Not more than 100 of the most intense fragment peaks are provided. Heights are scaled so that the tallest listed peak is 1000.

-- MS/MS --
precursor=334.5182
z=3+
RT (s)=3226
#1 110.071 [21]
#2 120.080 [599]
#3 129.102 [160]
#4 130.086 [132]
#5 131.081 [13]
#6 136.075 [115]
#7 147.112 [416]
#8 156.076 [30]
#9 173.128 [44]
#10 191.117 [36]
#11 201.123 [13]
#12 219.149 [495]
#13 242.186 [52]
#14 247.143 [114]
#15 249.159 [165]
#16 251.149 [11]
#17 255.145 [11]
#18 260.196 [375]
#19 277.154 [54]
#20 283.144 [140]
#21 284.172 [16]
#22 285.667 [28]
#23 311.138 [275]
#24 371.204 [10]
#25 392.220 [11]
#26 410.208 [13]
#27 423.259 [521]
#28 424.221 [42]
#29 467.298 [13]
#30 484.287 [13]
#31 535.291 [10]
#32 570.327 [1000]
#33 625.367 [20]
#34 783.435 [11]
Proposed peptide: KM[+15.9949]LLESHK
Conf.: tentative
Other candidates: YFLWMLK at M+1 - speculative
More than one sequence is compatible with the scan.
Ions assigned for the first candidate:
147.11	y1
129.10	y1-H2O
130.09	y1-NH3
110.07	imm H
284.17	y2
484.29	b4-H2O
371.20	y3

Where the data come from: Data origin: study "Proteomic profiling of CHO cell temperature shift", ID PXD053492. The sample was prepared from Cricetulus griseus. Recorded for this sample: strain: CHO-K1 (monoclonal antibody producing); material: cells; medium: SFM-II; treatment: 37 °C (no shift). Proteolysis: trypsin. Fragment spectra were generated by HCD and measured on Orbitrap Eclipse.